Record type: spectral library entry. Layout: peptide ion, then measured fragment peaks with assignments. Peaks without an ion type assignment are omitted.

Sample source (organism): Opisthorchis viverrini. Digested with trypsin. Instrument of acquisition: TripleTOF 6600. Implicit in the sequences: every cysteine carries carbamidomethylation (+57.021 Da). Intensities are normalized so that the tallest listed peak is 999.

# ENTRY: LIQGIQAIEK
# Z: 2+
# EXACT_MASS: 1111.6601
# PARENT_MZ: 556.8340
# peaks
[886.506:999][y8+] [199.178:672][a2+] [868.487:522][y8-H2O+] [758.441:448][y7+] [227.172:426][b2+]
[443.753:269][y8++] [101.072:246][imm. Q] [869.473:246][y8-NH3+] [588.326:202][y5+] [460.277:153][y4+]
[355.236:135][b3+] [999.581:90][y9+] [130.087:73][y1-NH3+] [571.302:67][y5-NH3+] [701.422:67][y6+]
[837.516:63][b8+]
P(correct): 99%